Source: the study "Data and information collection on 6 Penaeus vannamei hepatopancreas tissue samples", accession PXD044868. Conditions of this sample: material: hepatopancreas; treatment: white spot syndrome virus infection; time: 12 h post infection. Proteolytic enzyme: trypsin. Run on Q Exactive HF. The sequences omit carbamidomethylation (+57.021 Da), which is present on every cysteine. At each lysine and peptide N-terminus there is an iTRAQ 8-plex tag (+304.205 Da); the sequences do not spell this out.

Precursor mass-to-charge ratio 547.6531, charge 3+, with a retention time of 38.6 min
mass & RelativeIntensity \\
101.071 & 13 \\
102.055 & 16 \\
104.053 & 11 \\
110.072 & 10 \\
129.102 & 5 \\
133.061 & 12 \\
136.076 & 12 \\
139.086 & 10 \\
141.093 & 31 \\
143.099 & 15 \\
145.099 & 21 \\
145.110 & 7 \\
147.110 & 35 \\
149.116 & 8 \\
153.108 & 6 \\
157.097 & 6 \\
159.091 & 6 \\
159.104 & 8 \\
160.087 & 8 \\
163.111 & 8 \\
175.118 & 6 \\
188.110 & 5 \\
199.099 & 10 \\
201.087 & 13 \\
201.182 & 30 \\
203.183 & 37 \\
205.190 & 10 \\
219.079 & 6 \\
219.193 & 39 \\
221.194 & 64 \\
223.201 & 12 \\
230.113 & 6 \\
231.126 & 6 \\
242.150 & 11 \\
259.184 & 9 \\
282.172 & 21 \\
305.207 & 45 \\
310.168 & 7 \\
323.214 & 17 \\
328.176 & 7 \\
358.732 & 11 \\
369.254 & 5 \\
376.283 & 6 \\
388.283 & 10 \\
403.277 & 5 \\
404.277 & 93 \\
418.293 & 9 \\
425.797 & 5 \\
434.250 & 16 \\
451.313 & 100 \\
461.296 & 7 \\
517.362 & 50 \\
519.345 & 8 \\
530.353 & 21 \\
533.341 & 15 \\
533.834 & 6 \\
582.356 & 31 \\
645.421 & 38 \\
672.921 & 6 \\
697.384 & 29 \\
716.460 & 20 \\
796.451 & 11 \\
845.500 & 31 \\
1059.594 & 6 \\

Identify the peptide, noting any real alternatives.
1. VIQAEVDMK, 99%

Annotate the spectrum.
451.313 [y1], 404.277 [b1], 517.362 [b2], 645.421 [b3], 582.356 [y2], 845.500 [b5], 697.384 [y3], 716.460 [b4], 102.055 [imm(E)], 101.071 [imm(Q)], 104.053 [imm(M)], 796.451 [y4], 1059.594 [b7], 376.283 [a1]

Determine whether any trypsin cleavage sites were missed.
It has none.

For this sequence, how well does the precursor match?
m/z (calc) = 547.6549; error = -3.3 ppm.

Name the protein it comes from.
Integrin alpha 8 (C7M84_014185, A0A3R7QHL0), residues 633 to 641.

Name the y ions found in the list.
y1, y2, y3 and y4.